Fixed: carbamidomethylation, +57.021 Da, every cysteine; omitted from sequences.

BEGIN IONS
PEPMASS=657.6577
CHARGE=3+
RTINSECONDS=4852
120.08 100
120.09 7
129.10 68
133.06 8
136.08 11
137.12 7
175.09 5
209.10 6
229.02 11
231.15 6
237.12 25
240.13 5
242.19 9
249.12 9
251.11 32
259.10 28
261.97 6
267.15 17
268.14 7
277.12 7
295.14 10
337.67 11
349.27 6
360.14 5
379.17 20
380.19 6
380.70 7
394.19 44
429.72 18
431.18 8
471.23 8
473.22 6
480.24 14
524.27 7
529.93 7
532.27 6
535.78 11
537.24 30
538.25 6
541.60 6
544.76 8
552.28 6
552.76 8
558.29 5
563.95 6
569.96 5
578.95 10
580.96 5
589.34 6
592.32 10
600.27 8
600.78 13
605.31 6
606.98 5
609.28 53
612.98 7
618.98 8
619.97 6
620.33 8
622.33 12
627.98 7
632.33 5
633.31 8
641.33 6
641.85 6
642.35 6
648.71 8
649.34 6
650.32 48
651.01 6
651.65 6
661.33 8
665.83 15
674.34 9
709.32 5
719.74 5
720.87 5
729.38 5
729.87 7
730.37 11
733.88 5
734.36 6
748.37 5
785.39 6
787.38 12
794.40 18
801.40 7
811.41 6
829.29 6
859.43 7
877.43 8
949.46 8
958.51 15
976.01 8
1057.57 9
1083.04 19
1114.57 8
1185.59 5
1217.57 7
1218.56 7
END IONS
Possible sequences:
* [Acetyl]-AHQTGIHATEELKEFFA - 0.99
Modified residues: acetylation on the N-terminus; Formula: C89H131N23O28; Matched intensity: 53%; Protein: Twinfilin-2 (TWF2, Q6IBS0); Location: 2-18; Precursor neutral mass: 1969.951 Da; Residues whose order the peaks leave open: T4-G5, F16-A17
Explained peaks:
120.08,imm F
209.10,HA internal
237.12,y(2)
242.19,LK internal
249.12,EF-CO internal
251.11,b(2)
267.15,FF-CO internal
277.12,EF internal
295.14,FF internal
360.14,TEE internal
379.17,b(3)
394.19,b(7)^2
429.72,b(8)^2
431.18,ATEE internal
471.23,b(9)-H2O^2
480.24,b(9)^2
537.24,b(5)
544.76,b(10)^2
552.28,KEFF internal
600.27,b(11)-H2O^2
600.78,b(11)-NH3^2
609.28,b(11)^2
619.97,y(16)^3
622.33,a(6)
641.33,y(5)
650.32,b(6)
651.65,parent-H2O^3
661.33,y(11)^2
665.83,b(12)^2
720.87,b(13)-H2O^2
729.87,b(13)^2
730.37,b(13)^2 M+1
785.39,b(14)-H2O^2
787.38,b(7)
794.40,b(14)^2
1217.57,b(11)

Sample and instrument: The material is from Homo sapiens. Sample details: material: frontal cortex; clinical group: Alzheimer's disease. Digestion protease: Lys-N. Instrument = Orbitrap Eclipse; fragmentation = HCD.